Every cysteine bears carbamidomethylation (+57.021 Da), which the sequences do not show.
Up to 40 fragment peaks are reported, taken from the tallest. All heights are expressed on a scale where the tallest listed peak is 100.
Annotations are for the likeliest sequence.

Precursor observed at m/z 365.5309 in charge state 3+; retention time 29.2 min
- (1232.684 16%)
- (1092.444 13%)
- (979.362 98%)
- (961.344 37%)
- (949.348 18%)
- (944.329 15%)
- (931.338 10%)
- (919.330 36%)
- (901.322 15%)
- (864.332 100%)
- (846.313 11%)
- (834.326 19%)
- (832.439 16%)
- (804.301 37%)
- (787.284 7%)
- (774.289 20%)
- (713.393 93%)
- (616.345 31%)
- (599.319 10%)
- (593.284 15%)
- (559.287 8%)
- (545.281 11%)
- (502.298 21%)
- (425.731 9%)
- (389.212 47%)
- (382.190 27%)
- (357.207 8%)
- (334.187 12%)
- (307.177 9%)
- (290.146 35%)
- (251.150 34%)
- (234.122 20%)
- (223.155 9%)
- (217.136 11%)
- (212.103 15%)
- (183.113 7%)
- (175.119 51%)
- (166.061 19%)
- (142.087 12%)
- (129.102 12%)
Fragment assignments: 713.393: y6; 175.119: y1; 389.212: y3; 290.146: y2; 616.345: y5; 382.190: b3; 502.298: y4; 832.439: y7-H2O; 593.284: b5; 217.136: a2; 599.319: y5-NH3; 425.731: y7(2+); 357.207: y6(2+)
Peptide candidates:
* MIHPNIVDR | 0.99
Modifications: none; Error: +0.6 ppm; Explained intensity: 38%; Backbone bonds with an ion: 7 of 8; Protein: High molecular weight rhoptry protein 3 (RhopH3, Q8I395); Position in protein: 633-641; Precursor neutral mass: 1093.571 Da

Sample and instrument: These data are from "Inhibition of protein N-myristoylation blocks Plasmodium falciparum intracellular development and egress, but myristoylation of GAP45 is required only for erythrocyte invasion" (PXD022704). The sample is from Plasmodium falciparum 3D7. Sample conditions: strain: 3D7; material: schizont-stage parasites (saponin-lysed infected erythrocytes); treatment: vehicle (DMSO); time: 11 hours labelling, 34 to 45 hours post-invasion; medium: RPMI 1640 with Albumax II; extract: YnMyr-labelled proteins, neutravidin enriched. The digesting enzyme was trypsin. Data were collected on Q Exactive.